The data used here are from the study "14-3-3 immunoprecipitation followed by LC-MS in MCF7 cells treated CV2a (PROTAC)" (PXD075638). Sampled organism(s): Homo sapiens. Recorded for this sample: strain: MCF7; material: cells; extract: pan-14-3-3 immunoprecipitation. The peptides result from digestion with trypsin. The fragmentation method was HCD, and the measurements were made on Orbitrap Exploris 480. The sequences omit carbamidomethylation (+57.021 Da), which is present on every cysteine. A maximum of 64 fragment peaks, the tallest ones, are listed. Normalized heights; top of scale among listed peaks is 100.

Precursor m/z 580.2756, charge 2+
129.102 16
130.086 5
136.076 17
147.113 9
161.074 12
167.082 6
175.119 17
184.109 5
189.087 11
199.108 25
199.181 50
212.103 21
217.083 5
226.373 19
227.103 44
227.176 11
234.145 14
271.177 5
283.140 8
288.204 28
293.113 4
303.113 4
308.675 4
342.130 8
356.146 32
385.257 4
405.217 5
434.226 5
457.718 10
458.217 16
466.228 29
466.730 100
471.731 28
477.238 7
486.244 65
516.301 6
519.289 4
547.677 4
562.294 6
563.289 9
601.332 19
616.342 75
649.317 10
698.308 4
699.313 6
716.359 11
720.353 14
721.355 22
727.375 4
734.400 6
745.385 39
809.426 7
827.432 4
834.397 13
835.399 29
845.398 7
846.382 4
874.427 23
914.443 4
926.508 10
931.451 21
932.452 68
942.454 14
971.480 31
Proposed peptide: GMPEEPATTAR
P(correct): 99%
Other possibilities: -
Modifications: none | Elemental formula: C47H78N14O18S | Calculated monoisotopic mass: 1158.5339 Da | Backbone bonds with an ion: 6 of 10 | Protein: Serine/threonine-protein kinase PAK 4 (PAK4, O96013) | Species: Homo sapiens | Neutral mass: 1158.537 Da | Order not shown by the fragments: G1-M2, A7-A10
Fragment ions:
175.119 → y1
519.289 → y5
616.342 → y6
308.675 → y6²⁺
745.385 → y7
874.427 → y8
971.480 → y9
486.244 → y9²⁺
727.375 → y7-H2O
477.238 → y9-H2O²⁺
161.074 → a2
356.146 → PEE internal